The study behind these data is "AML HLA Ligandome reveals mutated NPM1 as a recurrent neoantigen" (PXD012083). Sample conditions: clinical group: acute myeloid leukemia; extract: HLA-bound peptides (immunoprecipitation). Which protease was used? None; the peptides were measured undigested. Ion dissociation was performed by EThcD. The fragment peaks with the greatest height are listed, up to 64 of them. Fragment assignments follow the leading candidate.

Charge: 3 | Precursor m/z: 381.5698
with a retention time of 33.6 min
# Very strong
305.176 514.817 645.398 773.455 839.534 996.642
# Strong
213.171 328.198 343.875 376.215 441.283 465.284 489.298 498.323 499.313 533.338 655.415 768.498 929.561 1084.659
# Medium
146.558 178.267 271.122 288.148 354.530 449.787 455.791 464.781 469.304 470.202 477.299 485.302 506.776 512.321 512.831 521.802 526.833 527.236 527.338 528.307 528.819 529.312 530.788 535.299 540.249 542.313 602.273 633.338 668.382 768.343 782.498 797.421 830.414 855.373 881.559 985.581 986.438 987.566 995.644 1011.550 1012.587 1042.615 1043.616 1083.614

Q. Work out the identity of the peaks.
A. 499.31 [z4], 655.42 [z5 +R], 768.50 [z6 +I], 839.53 [z7 +A], 995.64 [z8 +R], 498.32 [z8 2+], 288.15 [b2 +MR], 305.18 [c2 +MR], 376.22 [c3 +A], 489.30 [c4 +I], 645.40 [c5 +R], 773.46 [c6 +Q], 929.56 [c7 +R], 465.28 [c7 2+], 514.82 [c8 2+ +V], 996.64 [z8+H], 271.12 [b2-NH3]

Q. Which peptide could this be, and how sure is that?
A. MRAIRQRVL - 0.99

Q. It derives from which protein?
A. Transmembrane prolyl 4-hydroxylase (P4HTM, Q9NXG6), residues 290 to 298.

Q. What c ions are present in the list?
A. c2, c3, c4, c5, c6, c7 and c8.

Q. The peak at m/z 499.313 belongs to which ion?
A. m/z 499.313 is labelled z4, which refers to the last 4 residues (QRVL), charge 1+.

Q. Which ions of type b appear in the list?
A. b2.